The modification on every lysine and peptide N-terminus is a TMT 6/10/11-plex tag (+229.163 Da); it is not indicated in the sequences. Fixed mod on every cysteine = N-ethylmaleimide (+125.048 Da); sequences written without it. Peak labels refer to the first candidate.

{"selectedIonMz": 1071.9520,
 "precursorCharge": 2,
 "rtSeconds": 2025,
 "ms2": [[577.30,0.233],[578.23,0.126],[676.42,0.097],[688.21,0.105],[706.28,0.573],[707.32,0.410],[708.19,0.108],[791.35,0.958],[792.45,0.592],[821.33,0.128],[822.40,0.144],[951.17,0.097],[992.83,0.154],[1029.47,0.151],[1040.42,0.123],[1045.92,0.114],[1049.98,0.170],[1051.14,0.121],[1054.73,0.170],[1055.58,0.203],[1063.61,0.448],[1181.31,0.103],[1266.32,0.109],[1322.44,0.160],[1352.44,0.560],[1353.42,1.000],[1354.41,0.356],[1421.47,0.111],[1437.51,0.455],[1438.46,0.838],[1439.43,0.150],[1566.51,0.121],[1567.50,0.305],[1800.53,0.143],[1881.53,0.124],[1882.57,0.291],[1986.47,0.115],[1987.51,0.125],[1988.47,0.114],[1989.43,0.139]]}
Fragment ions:
577.30,y4
706.28,y5
821.33,y6
1352.44,y10
676.42,b4
791.35,b5
1322.44,b9
1437.51,b10
1566.51,b11
688.21,y5-H2O
792.45,b5 isotope
Possible sequences: {"NGFQDSSCEDEWESR": 0.90}
PTMs: only the fixed ones | Chemical formula: C86[13C]4H128N23[15N]O35S | Theoretical neutral mass: 2141.8799 Da | Error: +4.4 ppm | Matched intensity: 38% | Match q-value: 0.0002 | Source protein: WAS/WASL-interacting protein family member 1 (Wipf1, Q8K1I7) | Order not fixed by the main ion series: N1-Q4, S6-E9, W12-R15

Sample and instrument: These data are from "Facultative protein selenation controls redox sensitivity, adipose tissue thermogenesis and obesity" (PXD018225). Sample from Mus musculus. Tissue homogenized with TCEP and iodoacetamide or NEM alkylation, LysC/trypsin digestion, C18 SPE; nanoLC C18 180 min gradient, data-dependent MS/MS on Orbitrap (Fusion/Velos), some experiments with TMT SPS-MS3 quantitation. The digestion used trypsin. The fragmentation method was CID, and the measurements were made on LTQ Orbitrap Velos. Fragment m/z values are accurate only to about 0.5.